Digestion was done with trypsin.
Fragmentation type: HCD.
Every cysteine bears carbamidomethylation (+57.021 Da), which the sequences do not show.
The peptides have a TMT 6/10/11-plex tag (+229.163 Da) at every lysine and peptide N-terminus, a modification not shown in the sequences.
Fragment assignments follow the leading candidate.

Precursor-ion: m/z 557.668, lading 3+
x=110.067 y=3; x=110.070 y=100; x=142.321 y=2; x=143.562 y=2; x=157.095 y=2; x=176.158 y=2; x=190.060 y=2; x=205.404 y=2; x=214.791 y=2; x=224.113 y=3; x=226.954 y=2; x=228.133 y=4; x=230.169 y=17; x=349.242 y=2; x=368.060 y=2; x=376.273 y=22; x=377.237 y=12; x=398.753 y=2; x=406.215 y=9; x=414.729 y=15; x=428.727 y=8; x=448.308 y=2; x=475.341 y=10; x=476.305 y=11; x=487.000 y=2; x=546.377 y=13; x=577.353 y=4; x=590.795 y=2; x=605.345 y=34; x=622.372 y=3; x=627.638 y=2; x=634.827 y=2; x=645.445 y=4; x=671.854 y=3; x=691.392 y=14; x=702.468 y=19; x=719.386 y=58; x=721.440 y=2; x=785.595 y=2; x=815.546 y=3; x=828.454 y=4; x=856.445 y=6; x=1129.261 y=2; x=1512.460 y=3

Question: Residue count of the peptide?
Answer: 11 residues long.

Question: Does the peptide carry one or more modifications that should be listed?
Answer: No, none.

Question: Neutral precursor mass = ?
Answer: Multiplying (m/z − 1.00728) by 3 gives a neutral mass of 1669.982 Da.

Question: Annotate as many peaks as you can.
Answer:
- y1, 376.273
- y2, 475.341
- y3, 546.377
- y4, 645.445
- y5, 702.468
- y6, 815.546
- b1, 377.237
- b2, 476.305
- b3, 605.345
- b4, 719.386
- b5, 856.445
- b5(2+), 428.727
- a1, 349.242
- a2, 448.308
- a3, 577.353
- a4, 691.392
- a5, 828.454
- int. GV, 157.095
- int. GVA, 228.133
- H immonium, 110.070
- tag ion, 230.169

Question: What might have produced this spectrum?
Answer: FVENHLGVAVK (confidence 99%)

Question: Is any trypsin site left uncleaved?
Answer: Zero missed sites.

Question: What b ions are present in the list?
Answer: b1, b2, b3, b4 and b5.

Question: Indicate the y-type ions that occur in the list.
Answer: y1, y2, y3, y4, y5 and y6.

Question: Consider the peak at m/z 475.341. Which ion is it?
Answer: m/z 475.341 is y2: the last 2 residues (VK), charge 1+.